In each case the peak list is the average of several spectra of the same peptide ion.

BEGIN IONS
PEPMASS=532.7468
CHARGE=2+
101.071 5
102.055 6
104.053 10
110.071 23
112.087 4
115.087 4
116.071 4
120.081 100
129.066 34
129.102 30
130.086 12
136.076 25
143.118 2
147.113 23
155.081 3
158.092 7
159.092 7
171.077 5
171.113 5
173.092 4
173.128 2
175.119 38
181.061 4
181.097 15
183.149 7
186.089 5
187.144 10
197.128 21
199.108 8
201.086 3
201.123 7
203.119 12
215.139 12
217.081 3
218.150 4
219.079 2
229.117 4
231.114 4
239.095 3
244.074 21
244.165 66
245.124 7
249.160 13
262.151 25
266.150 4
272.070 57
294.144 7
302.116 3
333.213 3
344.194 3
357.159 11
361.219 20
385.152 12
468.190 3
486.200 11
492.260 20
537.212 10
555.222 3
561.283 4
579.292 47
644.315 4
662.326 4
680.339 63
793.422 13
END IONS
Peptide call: E(pyro)C(cam)ITSMVSR - 0.99
Mods: cyclisation to pyroglutamate on E1 and carbamidomethylation on C2 | Chemical formula: C42H73N13O15S2 | Monoisotopic mass: 1063.4791 Da | Residues whose order the peaks leave open: E1-C2
Assignments: 175.12 = y1; 262.15 = y2; 361.22 = y3; 492.26 = y4; 579.29 = y5; 680.34 = y6; 793.42 = y7; 272.07 = b2; 385.15 = b3; 486.20 = b4; 158.09 = y1-17; 245.12 = y2-17; 344.19 = y3-17; 561.28 = y5-18; 662.33 = y6-18; 468.19 = b4-18; 555.22 = b5-18; 244.07 = a2; 357.16 = a3; 187.14 = int(IT-28); 197.13 = int(IT-18); 203.12 = int(MV-28); 215.14 = int(IT); 219.08 = int(SM); 231.11 = int(MV); 104.05 = Imm-M; 112.09 = Imm-R-17

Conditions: The sample derives from Escherichia coli. The technique used to fragment the peptides was HCD.